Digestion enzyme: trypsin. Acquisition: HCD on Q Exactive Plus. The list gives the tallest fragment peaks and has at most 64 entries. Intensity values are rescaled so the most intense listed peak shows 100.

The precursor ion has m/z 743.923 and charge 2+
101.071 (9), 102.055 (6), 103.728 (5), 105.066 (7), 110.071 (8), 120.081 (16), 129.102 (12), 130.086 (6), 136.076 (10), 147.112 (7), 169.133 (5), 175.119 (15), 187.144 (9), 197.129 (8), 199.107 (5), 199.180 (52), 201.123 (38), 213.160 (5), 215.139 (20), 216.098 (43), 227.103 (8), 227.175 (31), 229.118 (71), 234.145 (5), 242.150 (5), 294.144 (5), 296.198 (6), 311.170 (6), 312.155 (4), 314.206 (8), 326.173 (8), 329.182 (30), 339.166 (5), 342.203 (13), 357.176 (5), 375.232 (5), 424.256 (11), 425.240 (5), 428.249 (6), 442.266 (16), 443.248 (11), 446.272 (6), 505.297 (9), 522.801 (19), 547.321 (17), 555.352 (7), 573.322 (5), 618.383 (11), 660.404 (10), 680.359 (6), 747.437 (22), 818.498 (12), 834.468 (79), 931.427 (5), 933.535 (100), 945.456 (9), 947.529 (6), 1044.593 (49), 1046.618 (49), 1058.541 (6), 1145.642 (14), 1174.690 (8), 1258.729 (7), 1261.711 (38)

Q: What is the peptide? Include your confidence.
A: {"VEITPESILSALSK": "99%"}

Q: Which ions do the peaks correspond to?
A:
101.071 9 unknown
102.055 6 imm(E)
103.728 5 unknown
105.066 7 unknown
110.071 8 unknown
120.081 16 unknown
129.102 12 y_1-H2O
130.086 6 y_1-NH3
136.076 10 unknown
147.112 7 y_1
169.133 5 unknown
175.119 15 unknown
187.144 9 unknown
197.129 8 unknown
199.107 5 unknown
199.180 52 unknown
201.123 38 a_2
213.160 5 unknown
215.139 20 unknown
216.098 43 unknown
227.103 8 unknown
227.175 31 unknown
229.118 71 b_2
234.145 5 y_2
242.150 5 unknown
294.144 5 unknown
296.198 6 unknown
311.170 6 unknown
312.155 4 unknown
314.206 8 a_3
326.173 8 unknown
329.182 30 unknown
339.166 5 unknown
342.203 13 b_3
357.176 5 unknown
375.232 5 unknown
424.256 11 unknown
425.240 5 b_4-H2O
428.249 6 unknown
442.266 16 unknown
443.248 11 b_4
446.272 6 unknown
505.297 9 y_5
522.801 19 y_10^2+
547.321 17 unknown
555.352 7 unknown
573.322 5 y_11^2+
618.383 11 y_6
660.404 10 unknown
680.359 6 unknown
747.437 22 unknown
818.498 12 y_8
834.468 79 unknown
931.427 5 unknown
933.535 100 unknown
945.456 9 unknown
947.529 6 unknown
1044.593 49 y_10
1046.618 49 unknown
1058.541 6 unknown
1145.642 14 y_11
1174.690 8 unknown
1258.729 7 y_12
1261.711 38 unknown
Another precursor seems to contribute: LISQIVSSITASLR (2+), giving y_1 175.119; b_2 227.175; y_3 375.232; b_4 442.266; y_4 446.272; y_5 547.321; b_5 555.352; y_6 660.404; y_7 747.437; y_8 834.468; y_9 933.535; y_10 1046.618; y_12 1261.711